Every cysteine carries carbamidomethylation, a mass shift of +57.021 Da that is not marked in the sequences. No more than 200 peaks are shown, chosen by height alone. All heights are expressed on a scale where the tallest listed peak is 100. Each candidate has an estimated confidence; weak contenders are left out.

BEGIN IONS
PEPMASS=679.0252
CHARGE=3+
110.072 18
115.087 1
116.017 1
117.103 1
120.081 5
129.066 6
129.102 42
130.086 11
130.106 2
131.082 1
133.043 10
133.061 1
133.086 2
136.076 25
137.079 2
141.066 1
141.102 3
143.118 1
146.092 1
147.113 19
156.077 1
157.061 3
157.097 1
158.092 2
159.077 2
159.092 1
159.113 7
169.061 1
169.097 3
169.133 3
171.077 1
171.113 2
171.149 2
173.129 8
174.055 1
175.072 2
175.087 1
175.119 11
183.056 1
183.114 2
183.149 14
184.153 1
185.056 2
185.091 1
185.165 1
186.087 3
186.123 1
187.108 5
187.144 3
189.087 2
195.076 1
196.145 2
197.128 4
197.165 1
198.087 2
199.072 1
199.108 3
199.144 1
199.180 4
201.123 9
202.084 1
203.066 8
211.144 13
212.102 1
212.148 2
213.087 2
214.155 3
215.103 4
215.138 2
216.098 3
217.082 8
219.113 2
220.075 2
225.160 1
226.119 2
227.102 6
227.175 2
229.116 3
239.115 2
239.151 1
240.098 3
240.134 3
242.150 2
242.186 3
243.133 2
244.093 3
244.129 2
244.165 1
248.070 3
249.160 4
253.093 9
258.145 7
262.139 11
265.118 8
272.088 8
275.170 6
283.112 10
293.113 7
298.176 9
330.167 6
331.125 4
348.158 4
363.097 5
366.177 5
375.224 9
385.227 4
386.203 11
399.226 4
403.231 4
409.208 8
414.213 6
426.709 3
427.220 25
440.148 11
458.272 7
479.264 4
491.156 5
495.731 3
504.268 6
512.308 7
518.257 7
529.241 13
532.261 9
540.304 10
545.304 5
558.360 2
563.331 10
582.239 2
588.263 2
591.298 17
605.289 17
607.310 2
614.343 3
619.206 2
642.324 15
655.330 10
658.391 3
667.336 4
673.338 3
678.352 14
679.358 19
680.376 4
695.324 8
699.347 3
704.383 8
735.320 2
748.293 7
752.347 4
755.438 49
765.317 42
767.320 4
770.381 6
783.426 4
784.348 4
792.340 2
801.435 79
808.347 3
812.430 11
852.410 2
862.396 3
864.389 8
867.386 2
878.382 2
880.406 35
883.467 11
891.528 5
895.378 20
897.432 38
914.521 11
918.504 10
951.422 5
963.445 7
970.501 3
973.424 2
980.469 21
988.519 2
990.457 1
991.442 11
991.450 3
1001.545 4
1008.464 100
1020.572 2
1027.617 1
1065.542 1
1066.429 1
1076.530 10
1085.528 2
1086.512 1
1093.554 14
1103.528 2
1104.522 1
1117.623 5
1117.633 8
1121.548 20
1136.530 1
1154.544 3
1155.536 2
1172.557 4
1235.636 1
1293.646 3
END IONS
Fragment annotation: {"110.072": "imm(H)", "129.102": "y1-H2O", "130.086": "y1-NH3", "130.106": "y1-H2O iso1", "136.076": "imm(Y)", "137.079": "imm(Y) iso1", "147.113": "y1", "173.129": "a2", "183.114": "b2-H2O", "201.123": "b2", "240.134": "b3-H2O", "244.129": "y2-H2O", "258.145": "b3", "262.139": "y2", "298.176": "int(PLS)", "330.167": "int(LSE)", "375.224": "y3", "427.220": "int(PLSE)", "495.731": "b9-H2O^2", "504.268": "y4", "532.261": "b5", "540.304": "int(PLSEI)", "591.298": "y5", "655.330": "int(PLSEID)", "667.336": "a6", "695.324": "b6", "704.383": "y6", "752.347": "b7", "783.426": "y7-H2O", "801.435": "y7", "812.430": "y14-NH3^2", "852.410": "a8", "862.396": "b8-H2O", "880.406": "b8", "914.521": "y8", "980.469": "a9", "990.457": "b9-H2O", "991.442": "b9-NH3", "1008.464": "b9", "1093.554": "a10", "1103.528": "b10-H2O", "1104.522": "b10-H2O iso1", "1121.548": "b10"}
Candidate: ISGHHYGQQIIPLSEIDK (high, 99%)
Mods: none
Elemental formula: C91H143N25O28
Mass error: +0.2 ppm
Matched intensity: 44%
Observed mass: 2034.054 Da

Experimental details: The study covers Spodoptera frugiperda and Trichoplusia ni. Conditions of this sample: strain: Sf21; material: cells; extract: tryptic peptides, high pH reversed-phase prefractionated; method: MaxQuant Andromeda peak list, HCD FTMS. Digested with trypsin. Where isotope peaks gave a fragment's charge, it was converted to its singly charged m/z.